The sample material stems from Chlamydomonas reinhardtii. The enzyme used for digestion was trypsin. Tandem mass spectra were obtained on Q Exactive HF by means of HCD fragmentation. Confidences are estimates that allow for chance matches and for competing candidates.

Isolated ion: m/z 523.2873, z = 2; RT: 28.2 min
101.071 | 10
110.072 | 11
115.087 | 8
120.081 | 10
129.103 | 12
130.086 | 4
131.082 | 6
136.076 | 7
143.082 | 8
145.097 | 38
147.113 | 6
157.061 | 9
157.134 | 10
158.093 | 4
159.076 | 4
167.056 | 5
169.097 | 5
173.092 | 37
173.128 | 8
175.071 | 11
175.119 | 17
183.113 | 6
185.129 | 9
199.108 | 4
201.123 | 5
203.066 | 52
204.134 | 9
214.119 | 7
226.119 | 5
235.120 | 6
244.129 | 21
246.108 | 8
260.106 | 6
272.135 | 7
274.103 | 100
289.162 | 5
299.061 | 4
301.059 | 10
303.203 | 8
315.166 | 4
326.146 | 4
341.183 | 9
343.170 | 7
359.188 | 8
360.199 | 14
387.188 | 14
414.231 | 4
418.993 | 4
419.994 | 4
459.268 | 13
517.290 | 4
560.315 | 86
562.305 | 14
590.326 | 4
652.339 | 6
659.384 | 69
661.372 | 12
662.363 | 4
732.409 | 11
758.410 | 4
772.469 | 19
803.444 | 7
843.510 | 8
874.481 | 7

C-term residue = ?
R, arginine.

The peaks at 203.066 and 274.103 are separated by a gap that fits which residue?
The residue matching the gap of 71.037 is alanine (A), residue mass 71.037.

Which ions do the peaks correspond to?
[(157.134, "int AL-CO"), (158.093, "y1-NH3"), (173.128, "int VT-CO"), (175.071, "a2"), (175.119, "y1"), (183.113, "int VT-H2O"), (185.129, "int AL"), (201.123, "int VT"), (203.066, "b2"), (246.108, "a3"), (272.135, "y2-NH3"), (274.103, "b3"), (289.162, "y2"), (343.170, "y3-NH3"), (360.199, "y3"), (387.188, "b4"), (459.268, "y4"), (560.315, "y5"), (659.384, "y6"), (772.469, "y7"), (843.510, "y8")]

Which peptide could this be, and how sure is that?
SDALVTVANR, probability 99%
Probable second peptide in the scan: TAAAAVMQVGK (2+), giving y1 147.113, b2 173.092, y2 204.134, b3 244.129, y3 303.203, b4 315.166, y5 562.305, y6 661.372, y7 732.409, y8 803.444, y9 874.481